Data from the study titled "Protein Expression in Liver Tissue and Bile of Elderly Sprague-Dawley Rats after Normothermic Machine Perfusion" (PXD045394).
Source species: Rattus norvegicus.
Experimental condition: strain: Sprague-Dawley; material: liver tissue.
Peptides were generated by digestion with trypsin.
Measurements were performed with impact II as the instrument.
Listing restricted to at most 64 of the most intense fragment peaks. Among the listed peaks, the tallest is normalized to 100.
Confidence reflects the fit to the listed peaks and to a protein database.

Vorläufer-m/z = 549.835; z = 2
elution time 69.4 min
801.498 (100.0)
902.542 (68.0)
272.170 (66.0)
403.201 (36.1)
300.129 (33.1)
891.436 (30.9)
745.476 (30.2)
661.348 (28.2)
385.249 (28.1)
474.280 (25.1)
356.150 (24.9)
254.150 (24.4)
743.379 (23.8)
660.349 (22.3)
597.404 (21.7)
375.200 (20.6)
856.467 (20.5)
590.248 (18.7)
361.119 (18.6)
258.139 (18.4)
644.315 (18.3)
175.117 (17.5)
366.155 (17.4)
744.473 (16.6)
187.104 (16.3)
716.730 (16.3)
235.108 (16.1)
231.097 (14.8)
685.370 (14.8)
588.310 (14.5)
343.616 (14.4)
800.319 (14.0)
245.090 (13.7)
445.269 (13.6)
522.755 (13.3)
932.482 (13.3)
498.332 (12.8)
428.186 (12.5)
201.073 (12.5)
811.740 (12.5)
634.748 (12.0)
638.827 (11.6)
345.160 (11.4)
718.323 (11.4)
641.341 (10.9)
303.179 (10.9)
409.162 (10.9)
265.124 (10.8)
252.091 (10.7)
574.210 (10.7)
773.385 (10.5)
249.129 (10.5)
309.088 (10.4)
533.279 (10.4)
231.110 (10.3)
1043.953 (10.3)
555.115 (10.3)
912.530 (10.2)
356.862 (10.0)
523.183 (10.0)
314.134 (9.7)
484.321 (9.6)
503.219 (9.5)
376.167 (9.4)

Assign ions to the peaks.
175.117 -> y1 | 385.249 -> y3 | 498.332 -> y4 | 597.404 -> y5 | 744.473 -> y6 | 801.498 -> y7 | 902.542 -> y8

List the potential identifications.
#1 VPTGFVLPIR	almost certain

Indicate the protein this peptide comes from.
C-1-tetrahydrofolate synthase, cytoplasmic (Mthfd1, P27653), residues 880 to 889.